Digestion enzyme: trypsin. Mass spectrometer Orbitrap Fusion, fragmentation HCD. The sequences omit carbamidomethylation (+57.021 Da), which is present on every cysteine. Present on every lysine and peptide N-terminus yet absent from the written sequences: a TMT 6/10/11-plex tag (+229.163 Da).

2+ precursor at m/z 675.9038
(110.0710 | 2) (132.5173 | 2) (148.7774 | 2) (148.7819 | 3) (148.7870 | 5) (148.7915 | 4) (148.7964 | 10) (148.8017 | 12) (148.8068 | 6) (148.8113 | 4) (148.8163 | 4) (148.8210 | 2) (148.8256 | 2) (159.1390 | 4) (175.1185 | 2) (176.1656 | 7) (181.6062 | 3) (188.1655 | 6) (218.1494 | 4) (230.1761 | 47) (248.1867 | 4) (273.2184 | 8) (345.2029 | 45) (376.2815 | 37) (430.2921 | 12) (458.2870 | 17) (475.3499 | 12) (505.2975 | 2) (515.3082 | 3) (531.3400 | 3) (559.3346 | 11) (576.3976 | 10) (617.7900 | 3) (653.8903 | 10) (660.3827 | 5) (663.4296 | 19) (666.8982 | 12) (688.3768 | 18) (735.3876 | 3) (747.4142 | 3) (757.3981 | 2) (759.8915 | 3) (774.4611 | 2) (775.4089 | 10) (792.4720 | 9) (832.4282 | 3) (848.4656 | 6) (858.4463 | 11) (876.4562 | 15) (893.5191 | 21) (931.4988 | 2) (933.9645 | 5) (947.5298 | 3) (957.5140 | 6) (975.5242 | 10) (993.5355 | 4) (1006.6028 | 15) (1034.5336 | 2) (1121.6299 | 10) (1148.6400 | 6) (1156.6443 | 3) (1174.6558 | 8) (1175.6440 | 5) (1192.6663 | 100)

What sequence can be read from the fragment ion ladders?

Precursor m/z = 675.9038, charge = 2+, neutral mass = 1349.793 Da.

y series (read from the C-terminus; start 19.018, water plus a proton):
y1 376.2815: +357.2637 = K(+229.16)
y2 475.3499: +99.0684 = V
y3 576.3976: +101.0477 = T
y4 663.4296: +87.0320 = S
y5 792.4720: +129.0424 = E
y6 893.5191: +101.0471 = T
y7 1006.6028: +113.0837 = L/I
From the last y ion up to MH+: 344.20 = D with the terminal +229.16

The b series is read from the N-terminus and starts from a proton (1.007):
b1 345.2029: +344.1956 = D with the terminal +229.16
b2 458.2870: +113.0841 = L/I
b3 559.3346: +101.0476 = T
b4 688.3768: +129.0422 = E
b5 775.4089: +87.0321 = S
b6 876.4562: +101.0473 = T
b7 975.5242: +99.0680 = V
From the final b ion to the full peptide (MH+, water subtracted): 357.27 = K(+229.16)

Answer: the peptide is DITESTVK, with calculated mass 1349.781 Da. The ladders do not distinguish L from I.

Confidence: 99%
Annotation: b_1 345.2029, y_1 376.2815, y_6 893.5191, y_4 663.4296, b_4 688.3768, b_2 458.2870, b_6 876.4562, y_7 1006.6028, a_2 430.2921, y_2 475.3499, parent-H2O 2+ 666.8982, b_6-H2O 858.4463, b_3 559.3346, b_5 775.4089, b_7 975.5242, y_3 576.3976, y_5 792.4720, b_7-H2O 957.5140, a_6 848.4656, a_4 660.3827, a_5 747.4142, a_7 947.5298, a_3 531.3400, y_5-H2O 774.4611, b_5-H2O 757.3981